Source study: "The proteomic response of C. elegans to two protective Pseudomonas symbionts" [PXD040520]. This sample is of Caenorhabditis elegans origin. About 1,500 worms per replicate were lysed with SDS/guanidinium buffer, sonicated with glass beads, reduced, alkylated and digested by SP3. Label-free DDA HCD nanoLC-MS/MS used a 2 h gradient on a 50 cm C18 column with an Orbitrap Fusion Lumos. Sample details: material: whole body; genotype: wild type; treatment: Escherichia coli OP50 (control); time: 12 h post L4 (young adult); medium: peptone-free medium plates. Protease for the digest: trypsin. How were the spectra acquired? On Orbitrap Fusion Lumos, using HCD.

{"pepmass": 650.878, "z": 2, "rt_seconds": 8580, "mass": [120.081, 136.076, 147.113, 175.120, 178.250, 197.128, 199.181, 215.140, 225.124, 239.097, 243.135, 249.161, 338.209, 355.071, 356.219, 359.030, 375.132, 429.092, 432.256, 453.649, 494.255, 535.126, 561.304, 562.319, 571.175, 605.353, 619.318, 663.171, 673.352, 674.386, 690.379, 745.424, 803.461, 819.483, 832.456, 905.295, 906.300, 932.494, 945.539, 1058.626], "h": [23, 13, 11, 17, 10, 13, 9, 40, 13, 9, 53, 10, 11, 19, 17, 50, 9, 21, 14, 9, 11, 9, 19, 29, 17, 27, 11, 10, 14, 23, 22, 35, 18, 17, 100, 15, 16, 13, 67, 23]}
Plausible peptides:
- ELILSALEGLSR (0.99)
Monoisotopic mass: 1299.7398 Da | Matched intensity: 50% | Protein: Uso1_p115_head domain-containing protein (uso-1, G5EGG0) | Position in protein: 647-658 | Organism: Caenorhabditis elegans | Precursor neutral mass: 1299.741 Da | Residues the ladder does not order: E1-L2, G9-S11
Labelled peaks: y(8) = 832.456, y(9) = 945.539, b(2) = 243.135, a(2) = 215.140, y(7) = 745.424, y(10) = 1058.626, y(6) = 674.386, y(5) = 561.304, y(1) = 175.120, b(3) = 356.219, y(4) = 432.256, b(2)-H2O = 225.124, b(3)-H2O = 338.209